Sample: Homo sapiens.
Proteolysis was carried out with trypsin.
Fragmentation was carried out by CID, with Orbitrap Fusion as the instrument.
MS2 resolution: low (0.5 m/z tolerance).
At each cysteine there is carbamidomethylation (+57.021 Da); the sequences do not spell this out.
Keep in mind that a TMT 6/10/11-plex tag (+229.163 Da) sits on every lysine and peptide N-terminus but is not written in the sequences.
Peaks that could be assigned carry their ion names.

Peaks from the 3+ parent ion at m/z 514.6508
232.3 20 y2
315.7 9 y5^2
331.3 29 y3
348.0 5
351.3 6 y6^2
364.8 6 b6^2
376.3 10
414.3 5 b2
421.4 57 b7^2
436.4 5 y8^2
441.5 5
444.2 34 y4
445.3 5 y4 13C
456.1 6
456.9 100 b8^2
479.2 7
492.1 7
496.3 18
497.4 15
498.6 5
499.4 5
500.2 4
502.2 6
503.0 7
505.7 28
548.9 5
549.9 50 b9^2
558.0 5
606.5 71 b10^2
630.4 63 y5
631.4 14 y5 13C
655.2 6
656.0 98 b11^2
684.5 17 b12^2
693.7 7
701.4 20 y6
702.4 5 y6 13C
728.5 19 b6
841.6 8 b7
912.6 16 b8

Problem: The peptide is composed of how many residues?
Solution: 13 residues long.

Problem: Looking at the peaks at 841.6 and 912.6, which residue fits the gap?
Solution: Difference 71.0, in line with alanine (A) (residue mass 71.0).

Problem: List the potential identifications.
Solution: IASGLGLAWIVGR (99%)

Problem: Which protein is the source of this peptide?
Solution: Glutathione S-transferase 3, mitochondrial (MGST3, O14880), residues 85 to 97.

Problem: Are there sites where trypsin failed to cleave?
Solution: It has none.

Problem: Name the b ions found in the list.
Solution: b2, b6, b7, b8, b9, b10, b11 and b12.

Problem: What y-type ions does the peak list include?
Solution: y2, y3, y4, y5, y6 and y8.